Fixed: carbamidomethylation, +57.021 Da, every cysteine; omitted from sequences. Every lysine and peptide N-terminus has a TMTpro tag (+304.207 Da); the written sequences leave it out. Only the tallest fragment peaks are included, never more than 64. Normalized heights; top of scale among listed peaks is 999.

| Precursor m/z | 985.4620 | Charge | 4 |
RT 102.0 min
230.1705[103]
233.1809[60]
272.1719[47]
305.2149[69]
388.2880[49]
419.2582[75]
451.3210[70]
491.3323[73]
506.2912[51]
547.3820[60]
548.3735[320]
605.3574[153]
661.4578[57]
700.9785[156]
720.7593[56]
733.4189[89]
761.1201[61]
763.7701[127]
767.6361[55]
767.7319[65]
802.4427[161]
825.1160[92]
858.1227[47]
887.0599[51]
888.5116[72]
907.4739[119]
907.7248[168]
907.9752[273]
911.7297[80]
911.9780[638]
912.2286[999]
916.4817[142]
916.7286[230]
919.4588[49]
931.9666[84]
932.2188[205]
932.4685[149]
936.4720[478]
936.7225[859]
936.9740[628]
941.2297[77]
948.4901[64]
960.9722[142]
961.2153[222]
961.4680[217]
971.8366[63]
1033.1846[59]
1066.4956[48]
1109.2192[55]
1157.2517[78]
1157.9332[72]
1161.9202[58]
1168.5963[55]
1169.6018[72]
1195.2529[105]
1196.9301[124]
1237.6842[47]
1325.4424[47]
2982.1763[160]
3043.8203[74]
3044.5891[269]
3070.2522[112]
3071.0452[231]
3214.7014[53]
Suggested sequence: NSVQS(ph)GES(ph)DS(ph)DEEEESREPPIKLPK
Conf.: favoured, 65%
Alternative assignments: NSVQS(ph)GES(ph)DSDEEEES(ph)REPPIKLPK, outside chance, 15%; NSVQS(ph)GESDS(ph)DEEEES(ph)REPPIKLPK, outside chance, 15%
Measured neutral mass: 3937.819 Da
Interpreted peaks under the best match:
230.1705[103] [?]
233.1809[60] [?]
272.1719[47] [?]
305.2149[69] [intact tag]
388.2880[49] [?]
419.2582[75] [b1]
451.3210[70] [y1]
491.3323[73] [?]
506.2912[51] [b2]
547.3820[60] [y4^2+]
548.3735[320] [y2]
605.3574[153] [b3]
661.4578[57] [y3]
700.9785[156] [y7^2+]
720.7593[56] [y13^3+]
733.4189[89] [b4]
761.1201[61] [?]
763.7701[127] [y14^3+]
767.6361[55] [?]
767.7319[65] [?]
802.4427[161] [b5-H3PO4]
825.1160[92] [?]
858.1227[47] [?]
887.0599[51] [y10^2+]
888.5116[72] [?]
907.4739[119] [?]
907.7248[168] [?]
907.9752[273] [?]
911.7297[80] [?]
911.9780[638] [?]
912.2286[999] [?]
916.4817[142] [?]
916.7286[230] [?]
919.4588[49] [?]
931.9666[84] [?]
932.2188[205] [?]
932.4685[149] [?]
936.4720[478] [?]
936.7225[859] [?]
936.9740[628] [?]
941.2297[77] [?]
948.4901[64] [?]
960.9722[142] [precursor-H3PO4^4+]
961.2153[222] [precursor-H3PO4^4+ isotope]
961.4680[217] [precursor-H3PO4^4+ 2nd isotope]
971.8366[63] [?]
1033.1846[59] [?]
1066.4956[48] [?]
1109.2192[55] [?]
1157.2517[78] [?]
1157.9332[72] [?]
1161.9202[58] [?]
1168.5963[55] [?]
1169.6018[72] [?]
1195.2529[105] [?]
1196.9301[124] [?]
1237.6842[47] [?]
1325.4424[47] [?]
2982.1763[160] [?]
3043.8203[74] [?]
3044.5891[269] [?]
3070.2522[112] [?]
3071.0452[231] [?]
3214.7014[53] [?]

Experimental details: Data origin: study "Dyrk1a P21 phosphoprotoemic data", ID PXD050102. The biological source of the sample is Mus musculus. Sample conditions: material: whole brain; time: postnatal day 21; extract: phosphopeptide immunoaffinity enrichment. Proteins were digested with trypsin. Instrument: Orbitrap Fusion (fragmentation by HCD).